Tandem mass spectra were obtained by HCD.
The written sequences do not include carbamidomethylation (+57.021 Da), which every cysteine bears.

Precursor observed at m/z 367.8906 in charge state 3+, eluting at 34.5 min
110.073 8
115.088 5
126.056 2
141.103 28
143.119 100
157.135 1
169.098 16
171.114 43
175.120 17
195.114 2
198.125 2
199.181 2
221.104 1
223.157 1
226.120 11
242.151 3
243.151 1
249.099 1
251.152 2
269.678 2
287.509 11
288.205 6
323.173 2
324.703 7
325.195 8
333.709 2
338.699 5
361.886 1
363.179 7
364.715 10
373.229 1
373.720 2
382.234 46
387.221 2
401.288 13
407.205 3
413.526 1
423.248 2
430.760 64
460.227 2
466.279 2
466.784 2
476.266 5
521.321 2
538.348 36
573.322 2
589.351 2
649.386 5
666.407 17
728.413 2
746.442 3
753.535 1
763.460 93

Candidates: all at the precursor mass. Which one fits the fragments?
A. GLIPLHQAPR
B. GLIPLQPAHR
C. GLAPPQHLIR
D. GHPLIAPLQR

Best fit: C

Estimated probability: 0.99
Fragment ions: 110.073 imm. H | 141.103 AP-CO internal | 143.119 a2 | 169.098 AP internal | 171.114 b2 | 175.120 y1 | 195.114 PP internal | 198.125 PQ-CO internal | 223.157 HL-CO internal | 226.120 PQ internal | 242.151 b3 | 251.152 HL internal | 269.678 y4++ | 287.509 y7+++ | 288.205 y2 | 323.173 PPQ internal | 325.195 y5-NH3++ | 333.709 y5++ | 361.886 p-H2O+++ | 363.179 PQH internal | 373.720 y6-NH3++ | 382.234 y6++ | 401.288 y3 | 430.760 y7++ | 466.279 y8++ | 466.784 y8++ M+1 | 476.266 PQHL internal | 521.321 y4-NH3 | 538.348 y4 | 589.351 PQHLI internal | 649.386 y5-NH3 | 666.407 y5 | 763.460 y6